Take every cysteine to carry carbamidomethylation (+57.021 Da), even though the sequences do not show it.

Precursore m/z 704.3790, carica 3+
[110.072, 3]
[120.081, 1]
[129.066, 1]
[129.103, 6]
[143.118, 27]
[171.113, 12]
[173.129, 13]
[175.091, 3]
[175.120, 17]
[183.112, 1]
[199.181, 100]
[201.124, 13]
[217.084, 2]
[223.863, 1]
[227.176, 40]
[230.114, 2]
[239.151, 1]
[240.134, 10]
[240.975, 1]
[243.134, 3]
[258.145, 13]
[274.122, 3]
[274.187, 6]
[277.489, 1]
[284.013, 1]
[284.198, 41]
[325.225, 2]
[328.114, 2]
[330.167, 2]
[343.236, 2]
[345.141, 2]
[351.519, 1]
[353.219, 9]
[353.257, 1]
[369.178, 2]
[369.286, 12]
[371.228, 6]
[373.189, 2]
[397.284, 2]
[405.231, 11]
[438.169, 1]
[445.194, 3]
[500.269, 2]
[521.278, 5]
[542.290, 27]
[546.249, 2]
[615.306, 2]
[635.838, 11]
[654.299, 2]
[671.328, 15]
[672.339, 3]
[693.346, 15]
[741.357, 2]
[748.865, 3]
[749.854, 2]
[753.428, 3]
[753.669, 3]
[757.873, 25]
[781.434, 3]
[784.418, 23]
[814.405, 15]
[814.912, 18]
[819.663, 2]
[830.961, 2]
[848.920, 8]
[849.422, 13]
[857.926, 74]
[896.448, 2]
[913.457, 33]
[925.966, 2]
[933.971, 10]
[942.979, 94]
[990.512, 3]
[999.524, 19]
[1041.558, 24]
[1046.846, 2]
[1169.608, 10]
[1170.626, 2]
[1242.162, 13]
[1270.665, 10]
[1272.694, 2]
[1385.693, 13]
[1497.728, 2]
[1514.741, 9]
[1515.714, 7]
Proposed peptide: LLGISLEDTQKELEHMVR
ID confidence: 0.99
Precursor mass error: +2.8 ppm; From protein: D-aminoacyl-tRNA deacylase 1 (DTD1, Q8TEA8); Organism: Homo sapiens
Assignments:
ion	m/z
immonium H	110.072
int. LG-CO	143.118
int. LG	171.113
int. IS-CO	173.129
y1	175.120
int. IS-H2O	183.112
a2	199.181
int. IS	201.124
int. DT	217.084
b2	227.176
int. TQ	230.114
int. KE-H2O	240.134
int. LE	243.134
int. KE	258.145
y2	274.187
b3	284.198
int. SLE	330.167
int. DTQ	345.141
int. KEL-H2O	353.219
a4	369.286
int. KEL	371.228
b4	397.284
y3	405.231
int. SLED	445.194
y8^2	521.278
y4	542.290
y10^2	635.838
y5-NH3	654.299
y5	671.328
y11^2	693.346
y12-H2O^2	748.865
y12^2	757.873
y6	784.418
y13^2	814.405
y13^2 isotope	814.912
y14-H2O^2	848.920
y14-NH3^2	849.422
y14^2	857.926
y7	913.457
y16-H2O^2	933.971
y16^2	942.979
y17-H2O^2	990.512
y17^2	999.524
y8	1041.558
y9	1169.608
y10	1270.665
y11	1385.693
y12-NH3	1497.728
y12	1514.741

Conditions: The origin of the sample is Homo sapiens. Frag. method: HCD.